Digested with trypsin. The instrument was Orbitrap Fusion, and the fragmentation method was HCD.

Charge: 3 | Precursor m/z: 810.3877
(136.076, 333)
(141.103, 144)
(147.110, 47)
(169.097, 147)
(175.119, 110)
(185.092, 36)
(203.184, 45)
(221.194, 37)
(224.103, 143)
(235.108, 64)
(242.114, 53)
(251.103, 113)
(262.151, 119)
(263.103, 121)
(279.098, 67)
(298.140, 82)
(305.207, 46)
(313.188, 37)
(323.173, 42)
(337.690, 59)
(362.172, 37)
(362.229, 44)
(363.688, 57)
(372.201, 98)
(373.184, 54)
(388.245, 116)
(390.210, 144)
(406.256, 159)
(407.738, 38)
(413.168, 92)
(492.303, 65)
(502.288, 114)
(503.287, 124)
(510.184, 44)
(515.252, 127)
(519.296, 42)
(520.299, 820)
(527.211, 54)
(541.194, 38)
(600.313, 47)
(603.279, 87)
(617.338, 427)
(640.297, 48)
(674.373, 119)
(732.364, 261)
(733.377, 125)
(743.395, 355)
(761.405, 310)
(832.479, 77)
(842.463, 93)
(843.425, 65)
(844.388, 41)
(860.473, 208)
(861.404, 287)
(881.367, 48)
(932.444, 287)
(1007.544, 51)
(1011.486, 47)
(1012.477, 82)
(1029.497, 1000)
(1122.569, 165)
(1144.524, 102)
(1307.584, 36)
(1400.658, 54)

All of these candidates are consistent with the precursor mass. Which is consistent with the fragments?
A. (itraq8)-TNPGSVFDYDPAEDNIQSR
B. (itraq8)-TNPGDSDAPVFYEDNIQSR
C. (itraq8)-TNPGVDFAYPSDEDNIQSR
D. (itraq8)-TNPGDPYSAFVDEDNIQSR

A. Matches among the b and y ions: 20 for A, 10 for B, 10 for C and 10 for D.

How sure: 0.99
Labelled peaks: imm Y (136.076); int PA-28 (141.103); int PA (169.097); y1 (175.119); int PGS-18 (224.103); int FD-28 (235.108); int PGS (242.114); int DY-28 (251.103); y2 (262.151); int FD (263.103); int DY (279.098); int PAE (298.140); int VFD (362.172); y3-18 (372.201); y3-17 (373.184); y3 (390.210); b1 (406.256); int DPAE (413.168); a2 (492.303); b2-18 (502.288); y4 (503.287); y9^2+ (515.252); b2 (520.299); int PAEDN (527.211); int FDYD (541.194); y5-17 (600.313); int PGSVFD (603.279); y5 (617.338); int PAEDNI (640.297); b4 (674.373); y6 (732.364); b5-18 (743.395); b5 (761.405); a6 (832.479); b6-18 (842.463); y7-17 (844.388); b6 (860.473); y7 (861.404); y8 (932.444); b7 (1007.544); y9-18 (1011.486); y9-17 (1012.477); y9 (1029.497); b8 (1122.569); y10 (1144.524); y11 (1307.584); b10 (1400.658)